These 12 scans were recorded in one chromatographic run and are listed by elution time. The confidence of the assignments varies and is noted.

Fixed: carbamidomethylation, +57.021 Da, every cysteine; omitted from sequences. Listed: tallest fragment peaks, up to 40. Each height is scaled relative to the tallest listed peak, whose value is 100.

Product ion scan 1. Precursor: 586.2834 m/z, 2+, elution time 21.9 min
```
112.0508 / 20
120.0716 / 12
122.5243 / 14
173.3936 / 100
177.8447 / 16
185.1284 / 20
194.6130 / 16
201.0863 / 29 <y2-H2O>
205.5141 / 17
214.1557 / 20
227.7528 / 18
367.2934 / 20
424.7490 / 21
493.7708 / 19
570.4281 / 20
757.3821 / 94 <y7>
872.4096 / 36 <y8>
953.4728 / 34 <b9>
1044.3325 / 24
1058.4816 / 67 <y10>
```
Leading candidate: LGEDPERGVEA
Probability correct: 0.90
Modified residues: none
Theoretical neutral mass: 1170.5517 Da
Error: +0.5 ppm
From protein: L-glyceraldehyde 3-phosphate reductase (gpr4, A0A0D8FRD9)

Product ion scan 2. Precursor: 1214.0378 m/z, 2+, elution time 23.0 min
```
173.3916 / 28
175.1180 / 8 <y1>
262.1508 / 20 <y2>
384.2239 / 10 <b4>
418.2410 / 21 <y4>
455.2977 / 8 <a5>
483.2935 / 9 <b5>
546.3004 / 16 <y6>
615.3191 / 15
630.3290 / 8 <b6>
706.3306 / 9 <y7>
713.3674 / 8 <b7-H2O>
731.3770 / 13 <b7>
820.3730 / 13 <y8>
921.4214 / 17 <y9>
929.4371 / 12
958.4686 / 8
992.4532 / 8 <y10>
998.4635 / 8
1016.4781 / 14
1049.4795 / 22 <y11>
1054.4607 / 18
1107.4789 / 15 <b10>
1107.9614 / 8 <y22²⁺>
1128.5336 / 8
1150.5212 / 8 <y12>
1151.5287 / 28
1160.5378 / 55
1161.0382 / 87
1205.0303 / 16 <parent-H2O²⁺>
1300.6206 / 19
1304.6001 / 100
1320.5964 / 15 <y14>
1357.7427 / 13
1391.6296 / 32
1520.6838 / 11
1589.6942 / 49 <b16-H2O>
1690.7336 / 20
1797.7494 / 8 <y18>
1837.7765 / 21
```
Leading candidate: LVNGVM[Oxidation]TCESP[Oxidation]GTGATNCGAGVSR
Probability correct: 0.45

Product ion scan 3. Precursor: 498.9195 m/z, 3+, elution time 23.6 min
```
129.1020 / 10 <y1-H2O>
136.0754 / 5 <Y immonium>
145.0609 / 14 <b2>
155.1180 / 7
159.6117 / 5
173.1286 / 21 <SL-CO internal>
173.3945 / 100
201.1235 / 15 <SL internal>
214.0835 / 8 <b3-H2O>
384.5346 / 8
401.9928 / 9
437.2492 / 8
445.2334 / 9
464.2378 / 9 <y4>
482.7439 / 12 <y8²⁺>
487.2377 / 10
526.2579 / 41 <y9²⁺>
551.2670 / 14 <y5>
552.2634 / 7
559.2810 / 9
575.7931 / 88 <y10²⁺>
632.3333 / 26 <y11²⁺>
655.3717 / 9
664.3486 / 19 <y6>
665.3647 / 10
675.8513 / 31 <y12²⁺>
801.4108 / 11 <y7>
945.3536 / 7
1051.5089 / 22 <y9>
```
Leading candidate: GSSLVSYHLSSTEK
Probability correct: 0.99
Modified residues: none
Theoretical neutral mass: 1493.7362 Da
Error: +0.3 ppm
From protein: NADH-quinone oxidoreductase subunit L (nuoL, A0A0D8FYQ5)

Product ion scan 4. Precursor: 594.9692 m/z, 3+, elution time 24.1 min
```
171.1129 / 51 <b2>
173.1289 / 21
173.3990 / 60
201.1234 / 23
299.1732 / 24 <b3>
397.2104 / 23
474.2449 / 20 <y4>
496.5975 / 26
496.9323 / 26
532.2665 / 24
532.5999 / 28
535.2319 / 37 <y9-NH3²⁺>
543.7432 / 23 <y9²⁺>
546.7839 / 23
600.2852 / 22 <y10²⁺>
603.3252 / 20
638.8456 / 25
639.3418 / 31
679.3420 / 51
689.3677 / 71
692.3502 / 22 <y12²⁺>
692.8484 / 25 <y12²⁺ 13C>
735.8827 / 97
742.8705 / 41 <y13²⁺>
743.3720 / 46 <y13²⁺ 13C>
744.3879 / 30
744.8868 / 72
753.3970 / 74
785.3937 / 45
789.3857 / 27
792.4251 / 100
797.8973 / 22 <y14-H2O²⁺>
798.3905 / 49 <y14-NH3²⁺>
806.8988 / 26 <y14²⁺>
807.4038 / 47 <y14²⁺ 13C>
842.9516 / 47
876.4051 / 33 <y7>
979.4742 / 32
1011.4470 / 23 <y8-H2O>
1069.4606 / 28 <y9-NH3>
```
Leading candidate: AVQTALIGH[Oxidation]CELQGNR
Probability correct: 0.40

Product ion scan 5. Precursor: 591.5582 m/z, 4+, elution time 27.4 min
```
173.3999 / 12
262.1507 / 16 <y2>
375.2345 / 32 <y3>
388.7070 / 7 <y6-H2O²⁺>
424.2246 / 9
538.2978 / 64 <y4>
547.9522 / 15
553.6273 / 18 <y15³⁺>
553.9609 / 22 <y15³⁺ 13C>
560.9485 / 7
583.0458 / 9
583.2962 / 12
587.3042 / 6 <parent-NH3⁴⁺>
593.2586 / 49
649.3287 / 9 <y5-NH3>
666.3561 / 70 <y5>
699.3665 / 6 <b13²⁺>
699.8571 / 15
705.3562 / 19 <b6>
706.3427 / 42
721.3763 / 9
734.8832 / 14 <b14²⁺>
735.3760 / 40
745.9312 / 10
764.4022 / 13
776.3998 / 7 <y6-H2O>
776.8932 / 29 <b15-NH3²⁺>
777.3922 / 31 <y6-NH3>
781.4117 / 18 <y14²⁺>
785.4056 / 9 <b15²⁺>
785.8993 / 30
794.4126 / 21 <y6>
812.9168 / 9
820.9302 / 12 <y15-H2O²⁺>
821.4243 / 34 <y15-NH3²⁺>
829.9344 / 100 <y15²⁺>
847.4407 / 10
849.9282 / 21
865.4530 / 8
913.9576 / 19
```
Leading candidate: KQN[Deamidated]GYIPGVRPGQ[Deamidated]ATQQYLSR
Probability correct: 0.65
Runners-up: KQ[Deamidated]NGYIPGVRPGQ[Deamidated]ATQQYLSR (confidence 0.15)
The site of the modification is ambiguous.

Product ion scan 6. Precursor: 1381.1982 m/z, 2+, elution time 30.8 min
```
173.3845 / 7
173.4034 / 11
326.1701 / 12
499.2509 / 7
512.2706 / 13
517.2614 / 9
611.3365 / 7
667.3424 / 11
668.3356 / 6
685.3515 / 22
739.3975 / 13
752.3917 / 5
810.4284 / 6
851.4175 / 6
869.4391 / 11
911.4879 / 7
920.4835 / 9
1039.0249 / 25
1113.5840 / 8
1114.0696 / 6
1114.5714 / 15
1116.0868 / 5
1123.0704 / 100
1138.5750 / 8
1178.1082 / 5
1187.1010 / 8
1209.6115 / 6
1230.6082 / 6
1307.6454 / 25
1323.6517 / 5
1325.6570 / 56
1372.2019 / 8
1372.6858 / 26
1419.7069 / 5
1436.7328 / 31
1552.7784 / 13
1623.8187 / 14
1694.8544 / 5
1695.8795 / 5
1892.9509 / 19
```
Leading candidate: no reliable match

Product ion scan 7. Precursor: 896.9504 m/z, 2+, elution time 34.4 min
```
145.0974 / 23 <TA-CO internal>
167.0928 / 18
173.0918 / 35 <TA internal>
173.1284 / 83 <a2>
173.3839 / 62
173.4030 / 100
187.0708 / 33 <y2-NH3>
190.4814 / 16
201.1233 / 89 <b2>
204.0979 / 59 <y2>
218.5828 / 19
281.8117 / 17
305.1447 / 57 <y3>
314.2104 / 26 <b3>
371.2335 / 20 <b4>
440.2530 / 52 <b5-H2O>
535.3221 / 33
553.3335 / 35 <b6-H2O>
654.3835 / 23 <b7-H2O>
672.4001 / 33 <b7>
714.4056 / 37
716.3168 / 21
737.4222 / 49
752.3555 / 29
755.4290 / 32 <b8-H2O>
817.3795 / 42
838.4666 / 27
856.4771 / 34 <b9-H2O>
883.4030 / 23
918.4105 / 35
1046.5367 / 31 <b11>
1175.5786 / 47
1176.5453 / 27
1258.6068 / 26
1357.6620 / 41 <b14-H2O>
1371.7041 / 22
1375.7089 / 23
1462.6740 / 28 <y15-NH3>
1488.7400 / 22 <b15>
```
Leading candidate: TVLGSLTTTGDQSNLTAN
Probability correct: 0.90
Modified residues: none
Theoretical neutral mass: 1791.8850 Da
Error: +0.7 ppm
From protein: Uncharacterized protein (FEAC_09450, A0A0D8FVC6)

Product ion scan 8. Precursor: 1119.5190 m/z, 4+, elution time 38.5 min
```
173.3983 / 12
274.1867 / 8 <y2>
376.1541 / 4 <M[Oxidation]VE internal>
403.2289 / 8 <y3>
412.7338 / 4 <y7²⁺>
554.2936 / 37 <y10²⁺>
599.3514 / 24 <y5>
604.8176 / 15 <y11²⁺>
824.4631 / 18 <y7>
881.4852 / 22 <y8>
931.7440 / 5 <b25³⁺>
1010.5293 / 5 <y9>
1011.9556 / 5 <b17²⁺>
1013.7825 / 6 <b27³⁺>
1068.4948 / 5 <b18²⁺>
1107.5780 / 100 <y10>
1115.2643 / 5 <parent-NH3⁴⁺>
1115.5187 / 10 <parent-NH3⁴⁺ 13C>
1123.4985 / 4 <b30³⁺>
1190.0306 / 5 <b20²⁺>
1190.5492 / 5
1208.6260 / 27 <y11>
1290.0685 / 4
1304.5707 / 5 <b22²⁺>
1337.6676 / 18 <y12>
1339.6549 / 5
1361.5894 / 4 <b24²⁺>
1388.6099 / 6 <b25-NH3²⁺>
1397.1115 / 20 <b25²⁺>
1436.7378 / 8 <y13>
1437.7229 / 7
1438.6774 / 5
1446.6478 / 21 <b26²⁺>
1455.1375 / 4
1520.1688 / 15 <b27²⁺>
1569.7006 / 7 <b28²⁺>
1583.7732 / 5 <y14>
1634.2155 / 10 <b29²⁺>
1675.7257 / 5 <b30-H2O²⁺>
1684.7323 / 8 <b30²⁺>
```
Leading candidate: VDVGWSEAPEAHHW[Dioxidation]ELFLQDNDGGAVM[Oxidation]VETPEGPQPVEVR
Probability correct: 0.15
Runners-up: VDVGW[Dioxidation]SEAPEAHHWELFLQDNDGGAVM[Oxidation]VETPEGPQPVEVR (confidence 0.15)
The site of the modification is ambiguous.

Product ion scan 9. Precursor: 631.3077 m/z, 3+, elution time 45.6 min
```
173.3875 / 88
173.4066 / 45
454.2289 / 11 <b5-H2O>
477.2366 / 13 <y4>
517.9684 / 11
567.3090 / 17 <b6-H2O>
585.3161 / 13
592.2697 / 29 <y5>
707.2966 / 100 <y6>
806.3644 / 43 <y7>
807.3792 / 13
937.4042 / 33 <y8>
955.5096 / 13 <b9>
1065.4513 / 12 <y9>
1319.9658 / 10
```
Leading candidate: EGAITLIEQMVN[Deamidated]DSQSR
Probability correct: 0.90
Modified residues: deamidation on N12
Theoretical neutral mass: 1890.8993 Da
Error: +1.0 ppm
From protein: Cell wall synthesis protein Wag31 (FEAC_18950, A0A0D8FTG4)

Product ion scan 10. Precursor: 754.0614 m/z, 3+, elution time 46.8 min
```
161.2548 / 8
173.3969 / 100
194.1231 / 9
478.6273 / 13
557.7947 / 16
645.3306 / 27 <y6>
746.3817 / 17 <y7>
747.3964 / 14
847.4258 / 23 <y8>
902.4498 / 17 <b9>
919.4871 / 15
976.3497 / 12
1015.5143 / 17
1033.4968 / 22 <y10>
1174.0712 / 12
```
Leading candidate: SSGEVTEVLLVIDATTGQN[Deamidated]GLR
Probability correct: 0.70
Runners-up: SSGEVTEVLLVIDATTGQ[Deamidated]NGLR (confidence 0.15)
The site of the modification is ambiguous.
From protein: Signal recognition particle receptor FtsY (ftsY, A0A0D8FW63)

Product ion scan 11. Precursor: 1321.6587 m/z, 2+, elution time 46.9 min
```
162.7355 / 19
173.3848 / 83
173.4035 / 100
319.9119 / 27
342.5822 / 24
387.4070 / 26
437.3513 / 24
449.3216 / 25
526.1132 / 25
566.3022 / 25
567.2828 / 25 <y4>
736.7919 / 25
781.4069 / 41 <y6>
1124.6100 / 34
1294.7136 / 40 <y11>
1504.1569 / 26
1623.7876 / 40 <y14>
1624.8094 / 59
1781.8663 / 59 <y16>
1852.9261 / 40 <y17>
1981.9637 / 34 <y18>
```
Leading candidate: IEFASLEASAN[Deamidated]DVAVETITLQYEK
Probability correct: 0.75

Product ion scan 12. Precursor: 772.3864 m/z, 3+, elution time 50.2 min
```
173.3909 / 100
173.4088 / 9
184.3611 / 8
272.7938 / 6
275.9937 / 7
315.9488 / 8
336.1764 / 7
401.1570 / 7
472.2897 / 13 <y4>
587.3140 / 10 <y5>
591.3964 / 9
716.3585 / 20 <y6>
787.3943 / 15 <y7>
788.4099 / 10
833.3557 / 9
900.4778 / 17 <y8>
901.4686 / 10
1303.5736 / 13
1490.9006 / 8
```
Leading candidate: MADQISDAILDEILAQ[Deamidated]DPISR
Probability correct: 0.90
Modified residues: deamidation on Q16
Theoretical neutral mass: 2314.1362 Da
Error: +0.5 ppm
From protein: S-adenosylmethionine synthase (metK, A0A0D8FST6)

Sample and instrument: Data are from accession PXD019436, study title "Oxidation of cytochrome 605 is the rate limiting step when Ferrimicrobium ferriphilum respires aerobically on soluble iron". Organism(s): Ferrimicrobium acidiphilum DSM 19497. Sample details: run type: fraction series; strain: DSM 19497; material: cells; fraction: basic reverse phase fraction 09. Enzyme: trypsin. Fragmentation by HCD; spectra measured on Orbitrap Fusion.